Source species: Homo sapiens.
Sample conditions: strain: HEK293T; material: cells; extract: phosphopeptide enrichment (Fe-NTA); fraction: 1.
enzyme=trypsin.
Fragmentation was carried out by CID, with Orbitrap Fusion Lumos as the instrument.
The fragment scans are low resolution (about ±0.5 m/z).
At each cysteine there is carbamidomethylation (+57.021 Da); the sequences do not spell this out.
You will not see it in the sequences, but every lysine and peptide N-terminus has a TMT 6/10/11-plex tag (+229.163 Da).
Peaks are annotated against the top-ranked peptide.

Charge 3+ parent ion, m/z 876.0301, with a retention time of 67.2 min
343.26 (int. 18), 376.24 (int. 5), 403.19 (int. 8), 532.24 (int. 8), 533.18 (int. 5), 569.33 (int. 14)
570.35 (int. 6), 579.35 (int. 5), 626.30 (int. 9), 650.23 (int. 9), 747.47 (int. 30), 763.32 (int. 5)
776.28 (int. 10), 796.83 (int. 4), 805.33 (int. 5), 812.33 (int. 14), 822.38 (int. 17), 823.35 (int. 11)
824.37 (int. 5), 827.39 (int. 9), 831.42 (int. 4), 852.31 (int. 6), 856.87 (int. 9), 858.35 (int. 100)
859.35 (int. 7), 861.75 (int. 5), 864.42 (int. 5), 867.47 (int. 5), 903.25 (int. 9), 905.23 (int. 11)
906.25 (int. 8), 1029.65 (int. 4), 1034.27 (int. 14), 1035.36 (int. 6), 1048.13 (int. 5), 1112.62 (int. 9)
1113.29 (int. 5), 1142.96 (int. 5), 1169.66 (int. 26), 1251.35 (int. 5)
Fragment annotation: y_3+ 403.19 | y_4+ 532.24 | y_6+ 776.28 | y_7+ 905.23 | y_8+ 1034.27 | b_1+ 343.26 | b_3+ 569.33 | b_4+ 626.30 | b_6+ 822.38 | b_16++ 1048.13 | b_17++ 1112.62 | b_13-H3PO4++ 812.33 | b_13-H2O++ 852.31 | y_14++ or y_15-H3PO4++ 903.25 | b_3+ 13C 570.35 | b_6+ 13C 823.35 | y_7+ 13C 906.25 | y_8+ 13C 1035.36
Peptide: LPEGPVDS(ph)EDDEEEDEEIDR 90%
Monoisotopic mass: 2625.0694 Da
Mass error: -0.3 ppm
Intensity explained: 41%
Protein: Rap guanine nucleotide exchange factor 6 (RAPGEF6, Q8TEU7)
Stretches of unproven order: P2-E3, P5-V6, D7-E12, D15-E16, I18-R20